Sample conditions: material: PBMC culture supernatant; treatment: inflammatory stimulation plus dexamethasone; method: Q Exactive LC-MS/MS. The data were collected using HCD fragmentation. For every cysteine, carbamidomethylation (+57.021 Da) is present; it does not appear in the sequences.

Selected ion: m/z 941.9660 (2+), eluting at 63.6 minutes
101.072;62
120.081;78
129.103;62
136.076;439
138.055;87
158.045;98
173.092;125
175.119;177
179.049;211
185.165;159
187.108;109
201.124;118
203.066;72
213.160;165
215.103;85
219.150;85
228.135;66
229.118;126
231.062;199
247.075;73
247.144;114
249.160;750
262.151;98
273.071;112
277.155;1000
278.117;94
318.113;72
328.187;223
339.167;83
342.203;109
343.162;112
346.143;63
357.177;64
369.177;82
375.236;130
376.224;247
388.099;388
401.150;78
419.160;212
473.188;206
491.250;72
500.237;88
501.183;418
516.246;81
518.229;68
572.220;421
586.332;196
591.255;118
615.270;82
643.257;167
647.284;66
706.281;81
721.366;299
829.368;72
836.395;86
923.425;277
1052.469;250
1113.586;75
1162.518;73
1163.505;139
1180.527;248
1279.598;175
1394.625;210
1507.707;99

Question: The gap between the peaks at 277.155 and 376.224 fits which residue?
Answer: Measured gap 99.069 versus residue mass 99.068: a match to valine (V).

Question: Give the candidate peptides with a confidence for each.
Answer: YLVLDVQESDCSVLSR (near certain, 99%)

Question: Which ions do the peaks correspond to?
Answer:
  101.072 Q immonium
  136.076 Y immonium
  175.119 y1
  185.165 LV-CO internal
  187.108 SV internal
  201.124 LS internal
  203.066 SD internal
  213.160 LV internal
  215.103 DV internal
  228.135 VQ internal
  229.118 LD internal
  249.160 a2
  262.151 y2
  277.155 b2
  328.187 VLD internal
  339.167 VQE-H2O internal
  343.162 DVQ internal
  357.177 VQE internal
  375.236 y3
  376.224 b3
  518.229 y9-NH3²⁺
  721.366 y6
  836.395 y7
  923.425 y8
  1052.469 y9
  1162.518 y10-H2O
  1163.505 y10-NH3
  1180.527 y10
  1279.598 y11
  1394.625 y12
  1507.707 y13

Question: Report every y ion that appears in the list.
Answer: y1, y2, y3, y6, y7, y8, y9, y10, y11, y12 and y13.

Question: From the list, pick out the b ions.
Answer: b2 and b3.

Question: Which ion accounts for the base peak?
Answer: m/z 277.155, ion b2, the first 2 residues (YL), charge 1+.

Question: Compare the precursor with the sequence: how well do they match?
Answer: The theoretical value, m/z 941.9644, yields a relative error of +1.7 ppm.